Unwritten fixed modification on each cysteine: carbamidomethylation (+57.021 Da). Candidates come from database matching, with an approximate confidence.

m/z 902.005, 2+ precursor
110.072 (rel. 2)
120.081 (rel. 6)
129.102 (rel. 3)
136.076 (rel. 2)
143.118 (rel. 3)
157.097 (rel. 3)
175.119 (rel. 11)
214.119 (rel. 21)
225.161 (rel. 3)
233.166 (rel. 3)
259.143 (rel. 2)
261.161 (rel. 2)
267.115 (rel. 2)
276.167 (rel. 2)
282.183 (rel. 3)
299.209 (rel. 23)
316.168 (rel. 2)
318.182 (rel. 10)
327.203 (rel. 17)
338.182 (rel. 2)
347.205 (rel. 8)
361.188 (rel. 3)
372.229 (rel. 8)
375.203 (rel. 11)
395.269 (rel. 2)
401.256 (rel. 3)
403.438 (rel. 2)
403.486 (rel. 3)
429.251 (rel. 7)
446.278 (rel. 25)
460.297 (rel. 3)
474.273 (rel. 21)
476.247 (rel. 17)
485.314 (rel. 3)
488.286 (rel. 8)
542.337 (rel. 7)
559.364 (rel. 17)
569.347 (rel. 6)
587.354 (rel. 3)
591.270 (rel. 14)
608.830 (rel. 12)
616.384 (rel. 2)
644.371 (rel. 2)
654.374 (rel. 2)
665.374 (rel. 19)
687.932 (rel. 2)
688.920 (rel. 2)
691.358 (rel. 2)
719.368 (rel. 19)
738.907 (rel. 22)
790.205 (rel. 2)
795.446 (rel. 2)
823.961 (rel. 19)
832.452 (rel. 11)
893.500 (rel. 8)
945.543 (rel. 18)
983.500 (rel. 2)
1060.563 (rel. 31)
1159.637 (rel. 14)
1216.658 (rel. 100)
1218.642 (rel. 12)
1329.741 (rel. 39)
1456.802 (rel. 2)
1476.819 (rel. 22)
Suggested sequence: GVGLFIGVDLIKDEATR 0.99
PTMs: none; Molecular formula: C81H135N21O25; Share of listed intensity explained: 84%; Bond coverage: 15 of 16; Organism: Homo sapiens; Measured neutral mass: 1801.995 Da
Marked peaks:
1216.658,y11
1329.741,y12
1060.563,y9
446.278,a5
299.209,a4
738.907,y13²⁺
1476.819,y13
474.273,b5
214.119,b3
823.961,y15²⁺
665.374,y12²⁺
719.368,y6
945.543,y8
327.203,b4
559.364,a6
476.247,y4
1159.637,y10
591.270,y5
608.830,y11²⁺
832.452,y7
175.119,y1
318.182,int GLF
347.205,y3
893.500,p-NH3²⁺
120.081,imm. F
569.347,b6-H2O
587.354,b6
157.097,b2
129.102,a2
233.166,int LF-CO
261.161,int LF
644.371,b7
616.384,a7
795.446,y14²⁺
1456.802,b14
259.143,y2-NH3
276.167,y2

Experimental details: organism=Homo sapiens. Protein cleavage by trypsin. Fragmentation: HCD.